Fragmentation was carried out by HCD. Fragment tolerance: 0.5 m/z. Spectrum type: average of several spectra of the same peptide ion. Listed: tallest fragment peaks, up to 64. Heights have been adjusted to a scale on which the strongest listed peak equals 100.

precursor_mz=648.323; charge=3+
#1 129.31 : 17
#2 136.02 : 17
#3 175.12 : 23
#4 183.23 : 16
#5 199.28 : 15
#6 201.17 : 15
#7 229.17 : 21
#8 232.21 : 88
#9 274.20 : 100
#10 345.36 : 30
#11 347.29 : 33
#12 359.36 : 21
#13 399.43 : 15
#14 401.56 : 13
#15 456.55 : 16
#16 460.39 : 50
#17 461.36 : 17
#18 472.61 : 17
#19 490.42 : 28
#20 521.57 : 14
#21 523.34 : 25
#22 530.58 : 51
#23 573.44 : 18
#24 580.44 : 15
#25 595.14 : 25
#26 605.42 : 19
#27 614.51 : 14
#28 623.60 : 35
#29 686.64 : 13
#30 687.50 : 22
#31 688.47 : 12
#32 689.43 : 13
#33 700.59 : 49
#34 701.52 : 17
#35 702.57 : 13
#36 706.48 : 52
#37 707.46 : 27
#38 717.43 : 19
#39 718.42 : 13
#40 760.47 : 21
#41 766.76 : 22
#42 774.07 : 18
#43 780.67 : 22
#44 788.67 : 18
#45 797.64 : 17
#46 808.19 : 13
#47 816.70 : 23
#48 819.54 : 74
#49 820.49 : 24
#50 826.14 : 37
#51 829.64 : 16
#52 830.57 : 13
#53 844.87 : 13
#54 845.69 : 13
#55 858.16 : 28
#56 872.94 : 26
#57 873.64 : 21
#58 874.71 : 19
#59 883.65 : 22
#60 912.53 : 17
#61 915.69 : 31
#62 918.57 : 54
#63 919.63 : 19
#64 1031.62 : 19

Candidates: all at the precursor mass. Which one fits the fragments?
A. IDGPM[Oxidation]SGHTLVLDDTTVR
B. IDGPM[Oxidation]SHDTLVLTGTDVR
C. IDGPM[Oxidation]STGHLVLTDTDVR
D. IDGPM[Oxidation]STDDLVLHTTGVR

Best fit: C

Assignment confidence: secure
Ions assigned: {"y1": 175.12, "a2": 201.17, "b2": 229.17, "y2": 274.20, "y4": 490.42, "y5": 605.42, "y6-NH3": 689.43, "y6": 706.48, "y7": 819.54, "y7 M+1": 820.49, "y15(2+)": 829.64, "y16(2+)": 858.16, "b9": 912.53, "y17(2+)": 915.69, "y8": 918.57, "y8 M+1": 919.63, "y9": 1031.62}